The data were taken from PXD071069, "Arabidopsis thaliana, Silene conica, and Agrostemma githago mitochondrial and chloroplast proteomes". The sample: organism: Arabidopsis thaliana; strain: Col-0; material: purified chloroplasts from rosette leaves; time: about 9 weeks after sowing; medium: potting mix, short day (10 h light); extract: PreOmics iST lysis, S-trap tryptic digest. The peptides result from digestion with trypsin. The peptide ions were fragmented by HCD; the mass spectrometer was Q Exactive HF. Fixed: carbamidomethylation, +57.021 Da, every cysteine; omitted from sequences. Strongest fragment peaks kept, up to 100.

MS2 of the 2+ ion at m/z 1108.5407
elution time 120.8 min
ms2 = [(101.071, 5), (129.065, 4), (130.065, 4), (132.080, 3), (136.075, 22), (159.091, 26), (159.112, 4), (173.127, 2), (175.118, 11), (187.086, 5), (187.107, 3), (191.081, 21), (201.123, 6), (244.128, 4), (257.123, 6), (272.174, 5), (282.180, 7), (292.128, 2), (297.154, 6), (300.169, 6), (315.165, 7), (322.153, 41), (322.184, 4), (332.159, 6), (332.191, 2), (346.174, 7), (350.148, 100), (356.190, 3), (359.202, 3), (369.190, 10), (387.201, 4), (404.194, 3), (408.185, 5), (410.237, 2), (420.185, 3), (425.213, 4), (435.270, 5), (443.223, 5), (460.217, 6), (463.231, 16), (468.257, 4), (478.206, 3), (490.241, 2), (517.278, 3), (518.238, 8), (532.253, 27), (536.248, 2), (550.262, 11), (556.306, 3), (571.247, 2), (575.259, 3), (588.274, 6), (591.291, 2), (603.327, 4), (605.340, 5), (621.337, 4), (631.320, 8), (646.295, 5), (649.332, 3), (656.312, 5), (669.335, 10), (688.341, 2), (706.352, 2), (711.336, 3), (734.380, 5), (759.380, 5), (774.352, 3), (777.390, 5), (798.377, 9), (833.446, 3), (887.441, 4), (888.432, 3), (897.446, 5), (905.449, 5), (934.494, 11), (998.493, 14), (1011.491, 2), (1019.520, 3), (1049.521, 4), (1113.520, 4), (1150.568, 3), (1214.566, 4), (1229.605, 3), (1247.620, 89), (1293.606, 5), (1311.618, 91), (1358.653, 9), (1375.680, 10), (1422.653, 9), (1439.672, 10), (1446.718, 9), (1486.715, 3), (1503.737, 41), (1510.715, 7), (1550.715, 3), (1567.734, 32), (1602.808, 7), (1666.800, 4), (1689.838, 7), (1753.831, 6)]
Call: YWLSVGAQPTDTVESM(+15.99)LFR (very strong)
Modified residues: oxidation on M16 | Elemental formula: C100H150N24O31S | Theoretical neutral mass: 2215.0620 Da | Explained intensity: 83% | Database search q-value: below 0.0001 | Measured neutral mass: 2215.067 Da | Stretches of unproven order: Y1-W2, S15-M16
Annotated peaks:
101.071,imm Q
129.065,internal-GA
136.075,imm Y
159.091,imm W
159.112,internal-SV-CO
173.127,internal-LS-CO
175.118,y1
187.107,internal-SV
201.123,internal-LS
244.128,internal-SVG
257.123,internal-GAQ
272.174,internal-WL-CO
297.154,internal-AQP
300.169,internal-WL
315.165,internal-SVGA
322.153,a2
322.184,y2
350.148,b2
356.190,internal-VGAQ
369.190,internal-WLS-H2O
387.201,internal-WLS
435.270,y3
463.231,b3
532.253,b4-H2O
550.262,b4
605.340,y5-CH4SO
621.337,a5
631.320,b5-H2O
649.332,b5
656.312,y11²⁺
669.335,y5
688.341,b6-H2O
706.352,b6
711.336,y12-H2O²⁺
734.380,y6-CH4SO
759.380,b7-H2O
777.390,b7
798.377,y6
833.446,y7-CH4SO
887.441,b8-H2O
897.446,y7
905.449,b8
934.494,y8-CH4SO
998.493,y8
1049.521,y9-CH4SO
1113.520,y9
1150.568,y10-CH4SO
1214.566,y10
1247.620,y11-CH4SO
1293.606,y11-H2O
1311.618,y11
1375.680,y12-CH4SO
1422.653,y12-NH3
1439.672,y12
1446.718,y13-CH4SO
1503.737,y14-CH4SO
1510.715,y13
1550.715,y14-NH3
1567.734,y14
1602.808,y15-CH4SO
1666.800,y15
1689.838,y16-CH4SO
1753.831,y16